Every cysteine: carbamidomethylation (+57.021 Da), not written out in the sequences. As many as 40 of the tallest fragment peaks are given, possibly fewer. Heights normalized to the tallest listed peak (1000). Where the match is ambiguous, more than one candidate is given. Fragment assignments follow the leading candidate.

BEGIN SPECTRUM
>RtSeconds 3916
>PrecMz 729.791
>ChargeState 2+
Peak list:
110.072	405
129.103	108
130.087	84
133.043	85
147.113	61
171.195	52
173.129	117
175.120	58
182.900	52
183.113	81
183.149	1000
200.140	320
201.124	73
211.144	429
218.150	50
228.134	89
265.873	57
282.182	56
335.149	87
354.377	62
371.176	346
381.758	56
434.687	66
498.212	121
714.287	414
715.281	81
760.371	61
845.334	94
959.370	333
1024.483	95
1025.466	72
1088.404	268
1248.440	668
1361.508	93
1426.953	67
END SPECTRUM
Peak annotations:
y1: 175.120
y2: 335.149
y3: 498.212
y5: 714.287
y6: 845.334
y7: 959.370
y8: 1088.404
y9: 1248.440
y10: 1361.508
b2: 211.144
b3: 371.176
a2: 183.149
imm C(cam): 133.043
Assignment: PLCENMSEYCR
ID confidence: 90%
Modified residues: only the fixed ones | Chemical formula: C58H91N17O21S3 | Intensity explained: 65% | Cleavages seen: 9 of 10 | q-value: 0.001 | Precursor neutral mass: 1457.567 Da

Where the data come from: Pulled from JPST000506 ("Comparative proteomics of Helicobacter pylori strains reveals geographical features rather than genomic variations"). Bacterial cell lysates digested with trypsin, with phosphopeptide analysis; LC-MS/MS on Q Exactive and TripleTOF 5600 instruments. Recorded for this sample: organism: Helicobacter pylori. Cleavage enzyme: trypsin.